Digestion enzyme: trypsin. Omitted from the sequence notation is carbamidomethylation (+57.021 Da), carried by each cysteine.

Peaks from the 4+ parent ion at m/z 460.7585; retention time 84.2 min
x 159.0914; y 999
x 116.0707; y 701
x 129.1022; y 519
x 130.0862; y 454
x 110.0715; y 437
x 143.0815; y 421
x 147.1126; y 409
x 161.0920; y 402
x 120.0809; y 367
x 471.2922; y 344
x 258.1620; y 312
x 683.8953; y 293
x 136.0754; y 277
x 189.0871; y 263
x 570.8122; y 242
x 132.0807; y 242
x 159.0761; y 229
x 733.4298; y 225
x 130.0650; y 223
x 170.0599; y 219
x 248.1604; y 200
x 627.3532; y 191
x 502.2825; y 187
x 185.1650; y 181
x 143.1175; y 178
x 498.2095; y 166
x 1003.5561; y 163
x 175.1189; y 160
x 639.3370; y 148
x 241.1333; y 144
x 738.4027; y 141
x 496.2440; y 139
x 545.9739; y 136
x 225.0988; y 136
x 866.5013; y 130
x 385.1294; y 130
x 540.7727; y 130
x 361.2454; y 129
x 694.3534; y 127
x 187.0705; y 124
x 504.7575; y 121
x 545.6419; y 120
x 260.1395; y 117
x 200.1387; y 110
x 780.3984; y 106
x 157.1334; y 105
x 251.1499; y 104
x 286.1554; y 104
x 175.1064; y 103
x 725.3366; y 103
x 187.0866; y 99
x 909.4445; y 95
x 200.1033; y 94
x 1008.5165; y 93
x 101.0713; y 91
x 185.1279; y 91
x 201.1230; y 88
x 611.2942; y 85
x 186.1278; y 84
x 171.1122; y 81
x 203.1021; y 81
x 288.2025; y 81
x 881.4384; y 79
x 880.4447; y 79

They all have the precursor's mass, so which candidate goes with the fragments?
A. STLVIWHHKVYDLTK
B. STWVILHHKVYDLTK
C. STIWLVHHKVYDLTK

B (STWVILHHKVYDLTK).

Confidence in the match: 99%
Interpreted peaks:
immonium H 110.0715
y2-NH3^2 116.0707
y1-H2O 129.1022
y1-NH3 130.0862
immonium Y 136.0754
y1 147.1126
immonium W 159.0914
a2 161.0920
b2 189.0871
y2 248.1604
internal LH 251.1499
internal WV-CO 258.1620
internal WV 286.1554
y3 361.2454
y8^2 502.2825
y9^2 570.8122
y10^2 627.3532
y5 639.3370
y11^2 683.8953
y12^2 733.4298
y6 738.4027
y7 866.5013
y8 1003.5561